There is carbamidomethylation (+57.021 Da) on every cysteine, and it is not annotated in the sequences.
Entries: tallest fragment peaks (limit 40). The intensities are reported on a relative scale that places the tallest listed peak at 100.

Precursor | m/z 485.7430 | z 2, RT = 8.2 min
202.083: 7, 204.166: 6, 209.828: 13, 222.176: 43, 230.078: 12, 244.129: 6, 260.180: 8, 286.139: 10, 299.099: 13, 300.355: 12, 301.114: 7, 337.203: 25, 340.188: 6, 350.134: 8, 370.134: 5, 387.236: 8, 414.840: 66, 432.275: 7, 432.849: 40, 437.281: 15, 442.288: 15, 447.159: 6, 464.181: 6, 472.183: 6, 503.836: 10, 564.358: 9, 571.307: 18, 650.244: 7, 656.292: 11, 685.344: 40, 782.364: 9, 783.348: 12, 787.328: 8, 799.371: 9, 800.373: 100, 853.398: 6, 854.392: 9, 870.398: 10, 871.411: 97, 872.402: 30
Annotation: 222.176 = y2 | 337.203 = y3 | 571.307 = y5 | 685.344 = y6 | 800.373 = y7 | 871.411 = y8 | 286.139 = b3 | 204.166 = y2-H2O | 782.364 = y7-H2O | 783.348 = y7-NH3 | 853.398 = y8-H2O | 854.392 = y8-NH3 | 202.083 = int. NS | 230.078 = int. DN | 301.114 = int. ADN | 350.134 = int. SFD | 464.181 = int. DNSF
Possible identities:
#1 VADNSFDAK[Label:2H(4)] - 0.99
Theoretical neutral mass: 969.4705 Da
Precursor error: +0.9 ppm
Share of listed intensity explained: 56%
Bond coverage: 6 of 8
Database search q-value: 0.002
From protein: Nucleolar and coiled-body phosphoprotein 1 (NOLC1, Q14978)
Location: 639-647
Species: Homo sapiens
Measured neutral mass: 969.471 Da

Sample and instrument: Taxonomy: Homo sapiens. Conditions of this sample: strain: Jurkat (CD22BBz CAR clone) co-incubated with NALM6; material: cells; time: 15 min co-incubation; extract: phosphopeptides (TiO2 and Fe-NTA enrichment); fraction: high pH fraction 6. The digestion used trypsin. Instrument: Q Exactive HF-X; fragmentation: HCD.